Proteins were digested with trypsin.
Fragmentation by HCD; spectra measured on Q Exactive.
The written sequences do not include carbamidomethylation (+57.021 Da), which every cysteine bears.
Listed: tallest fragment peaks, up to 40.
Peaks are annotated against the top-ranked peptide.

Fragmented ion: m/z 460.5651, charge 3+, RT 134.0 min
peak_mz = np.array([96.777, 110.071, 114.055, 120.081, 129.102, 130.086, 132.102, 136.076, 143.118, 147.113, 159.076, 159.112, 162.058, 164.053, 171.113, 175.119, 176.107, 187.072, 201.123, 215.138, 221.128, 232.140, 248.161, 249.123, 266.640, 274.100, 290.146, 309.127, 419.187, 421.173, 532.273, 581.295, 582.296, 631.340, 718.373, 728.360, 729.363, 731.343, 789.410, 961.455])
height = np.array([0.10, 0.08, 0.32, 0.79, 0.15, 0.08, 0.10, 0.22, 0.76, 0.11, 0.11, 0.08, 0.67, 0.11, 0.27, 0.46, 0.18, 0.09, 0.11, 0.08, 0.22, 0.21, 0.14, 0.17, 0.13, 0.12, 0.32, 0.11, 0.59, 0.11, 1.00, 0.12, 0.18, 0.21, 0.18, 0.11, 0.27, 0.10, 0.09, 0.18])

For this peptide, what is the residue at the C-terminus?
Arginine, i.e. R.

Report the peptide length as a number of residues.
13 residues in total.

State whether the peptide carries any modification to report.
None to report.

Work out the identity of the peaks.
175.119 [y1] | 290.146 [y2] | 419.187 [y3] | 532.273 [y4] | 266.640 [y4^2] | 631.340 [y5] | 718.373 [y6] | 789.410 [y7] | 961.455 [y9] | 171.113 [b2] | 731.343 [b8-H2O] | 143.118 [a2] | 159.076 [int TG] | 187.072 [int DA] | 221.128 [int FT-CO] | 249.123 [int FT] | 421.173 [int FTGD] | 120.081 [imm. F]

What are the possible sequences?
AVFTGDASVLEDR [confident, 99%]

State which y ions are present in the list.
y1, y2, y3, y4, y5, y6, y7 and y9.

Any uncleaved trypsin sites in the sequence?
None.

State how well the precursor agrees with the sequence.
Computed m/z 460.5649, giving +0.4 ppm error.

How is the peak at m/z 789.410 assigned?
m/z 789.410 corresponds to y7, i.e. the last 7 residues (ASVLEDR), charge 1+.